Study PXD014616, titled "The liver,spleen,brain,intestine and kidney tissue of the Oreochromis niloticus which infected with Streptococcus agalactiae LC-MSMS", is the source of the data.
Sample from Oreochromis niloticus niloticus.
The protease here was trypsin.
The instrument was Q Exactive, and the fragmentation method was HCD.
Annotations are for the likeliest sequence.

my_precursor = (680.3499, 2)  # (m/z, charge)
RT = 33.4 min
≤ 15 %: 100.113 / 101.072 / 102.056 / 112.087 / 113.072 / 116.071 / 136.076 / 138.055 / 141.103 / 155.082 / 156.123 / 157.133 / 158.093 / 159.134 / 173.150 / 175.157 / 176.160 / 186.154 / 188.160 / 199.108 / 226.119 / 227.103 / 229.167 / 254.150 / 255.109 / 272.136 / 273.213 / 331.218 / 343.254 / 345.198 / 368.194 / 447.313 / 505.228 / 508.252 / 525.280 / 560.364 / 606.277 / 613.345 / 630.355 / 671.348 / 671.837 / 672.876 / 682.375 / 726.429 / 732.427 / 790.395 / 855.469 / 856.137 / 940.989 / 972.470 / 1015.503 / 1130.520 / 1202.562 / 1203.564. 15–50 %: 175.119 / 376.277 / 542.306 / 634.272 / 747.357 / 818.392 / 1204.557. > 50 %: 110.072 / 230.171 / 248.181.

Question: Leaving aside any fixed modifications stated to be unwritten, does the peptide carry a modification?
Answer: Yes, the peptide has a TMT 6/10/11-plex tag on the N-terminus and carbamidomethylation on C2.

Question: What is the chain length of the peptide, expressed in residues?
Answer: 10 residues.

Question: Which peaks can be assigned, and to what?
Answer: 175.119 [y1] | 542.306 [y5] | 613.345 [y6] | 726.429 [y7] | 855.469 [y8] | 1015.503 [y9] | 508.252 [y9^2] | 345.198 [b1] | 505.228 [b2] | 634.272 [b3] | 747.357 [b4] | 818.392 [b5] | 972.470 [b7] | 158.093 [y1-NH3] | 272.136 [y2-NH3] | 525.280 [y5-NH3] | 606.277 [a3] | 790.395 [a5] | 671.348 [parent-H2O^2] | 671.837 [parent-NH3^2] | 226.119 [int(APG)] | 254.150 [int(PGV)] | 368.194 [int(PGVN)] | 102.056 [imm. E] | 112.087 [imm. R-NH3] | 230.171 [tag ion]

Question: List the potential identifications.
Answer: [TMT6plex]-DC[Carbamidomethyl]ELAPGVNR (very strong, 99%)

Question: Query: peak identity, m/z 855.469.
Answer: For m/z 855.469, the assignment is y8: the last 8 residues (ELAPGVNR), charge 1+.

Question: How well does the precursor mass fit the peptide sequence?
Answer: Referenced to the computed m/z of 680.3480, the error is +2.7 ppm.

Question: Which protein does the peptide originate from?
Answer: Serrate RNA effector molecule homolog (Arabidopsis) (SRRT, I3J900), residues 501 to 510.

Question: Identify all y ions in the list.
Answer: y1, y5, y6, y7, y8 and y9.